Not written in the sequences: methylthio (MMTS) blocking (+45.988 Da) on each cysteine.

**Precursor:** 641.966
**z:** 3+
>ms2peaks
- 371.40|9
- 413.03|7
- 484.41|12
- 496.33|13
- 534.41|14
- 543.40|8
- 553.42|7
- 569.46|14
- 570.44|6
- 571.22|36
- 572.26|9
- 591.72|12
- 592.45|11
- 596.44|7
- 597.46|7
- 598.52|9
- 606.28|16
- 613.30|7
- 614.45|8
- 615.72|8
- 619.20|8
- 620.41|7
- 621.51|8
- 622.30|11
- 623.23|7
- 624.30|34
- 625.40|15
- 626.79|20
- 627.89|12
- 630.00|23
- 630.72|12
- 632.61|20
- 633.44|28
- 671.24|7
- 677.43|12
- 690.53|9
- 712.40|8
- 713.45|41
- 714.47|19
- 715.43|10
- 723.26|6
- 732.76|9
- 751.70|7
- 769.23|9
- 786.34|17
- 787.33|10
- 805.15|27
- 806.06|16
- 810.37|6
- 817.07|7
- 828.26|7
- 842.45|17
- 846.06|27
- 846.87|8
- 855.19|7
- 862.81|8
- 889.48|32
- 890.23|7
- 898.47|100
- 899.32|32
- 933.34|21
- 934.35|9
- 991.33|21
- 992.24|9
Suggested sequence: KWGQAGSAFCEAASLHSK (near certain, 99%)
Bonds covered: 7 of 17; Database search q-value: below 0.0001; Protein match: Alpha-soluble NSF attachment protein (BEMITA_LOCUS9372, A0A9P0AD84); Location: 101-118; Protein's organism: Bemisia tabaci; Precursor neutral mass: 1922.876 Da
Identified fragments: 713.45 (y7); 842.45 (y8); 991.33 (y9); 496.33 (y9++); 898.47 (y17++); 786.34 (b8); 933.34 (b9); 606.28 (b11++); 846.06 (b16++); 889.48 (b17++); 624.30 (y6-H2O); 571.22 (y5 or b5); 677.43 (y13++ or b13++); 625.40 (y6-H2O 13C); 714.47 (y7 13C); 787.33 (b8 13C); 934.35 (b9 13C); 992.24 (y9 13C)

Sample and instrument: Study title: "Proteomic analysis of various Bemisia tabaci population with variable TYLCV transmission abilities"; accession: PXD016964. The origin of the sample is Bemisia tabaci. Adults ground in liquid nitrogen, TCA-acetone precipitation, urea solubilisation, DTT reduction, MMTS blocking, trypsin digestion, SPE desalting; nanoLC C18 on LTQ Orbitrap Velos, top-10 DDA, triplicate injections with blanks. Protease for the digest: trypsin. MS used: LTQ Orbitrap Velos. Expect fragment mass errors of up to 0.5 m/z.